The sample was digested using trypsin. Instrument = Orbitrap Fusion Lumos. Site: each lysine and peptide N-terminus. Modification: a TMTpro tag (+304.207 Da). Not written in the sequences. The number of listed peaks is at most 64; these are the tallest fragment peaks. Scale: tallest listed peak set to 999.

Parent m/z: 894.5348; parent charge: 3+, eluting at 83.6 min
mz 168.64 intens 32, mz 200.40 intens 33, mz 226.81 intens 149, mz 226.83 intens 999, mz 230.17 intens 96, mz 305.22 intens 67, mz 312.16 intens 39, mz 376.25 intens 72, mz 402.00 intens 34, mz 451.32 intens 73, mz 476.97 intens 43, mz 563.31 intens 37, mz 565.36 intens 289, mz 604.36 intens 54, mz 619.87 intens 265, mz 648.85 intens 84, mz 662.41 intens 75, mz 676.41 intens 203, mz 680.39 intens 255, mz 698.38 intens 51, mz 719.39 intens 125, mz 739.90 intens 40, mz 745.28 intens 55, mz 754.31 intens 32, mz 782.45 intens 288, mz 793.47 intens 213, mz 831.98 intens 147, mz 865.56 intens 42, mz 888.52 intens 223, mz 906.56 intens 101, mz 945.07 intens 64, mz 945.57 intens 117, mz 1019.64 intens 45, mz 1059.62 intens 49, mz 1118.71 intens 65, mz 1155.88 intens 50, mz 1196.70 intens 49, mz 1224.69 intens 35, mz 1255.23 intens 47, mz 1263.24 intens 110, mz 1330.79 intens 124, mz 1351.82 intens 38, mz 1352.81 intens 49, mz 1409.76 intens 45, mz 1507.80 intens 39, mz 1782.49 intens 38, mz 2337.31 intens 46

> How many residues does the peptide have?
Number of residues: 17.

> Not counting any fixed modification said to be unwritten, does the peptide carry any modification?
No.

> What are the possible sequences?
AIDDSKIPDVILIDGGK
Reliability: confident

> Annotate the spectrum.
- 305.22: tag ion
- 312.16: internal-PDV
- 376.25: b1
- 451.32: y1
- 565.36: y3
- 604.36: b3
- 619.87: b6 2+
- 676.41: b7 2+
- 680.39: y4
- 719.39: b4
- 782.45: b9 2+
- 793.47: y5
- 831.98: b10 2+
- 888.52: b11 2+
- 906.56: y6
- 945.07: b12 2+
- 945.57: b12 2+ isotope
- 1019.64: y7
- 1118.71: y8
- 1330.79: y10
- 1351.82: b7
- 1352.81: b7 isotope

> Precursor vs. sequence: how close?
m/z (calc) = 894.5350; error = -0.3 ppm.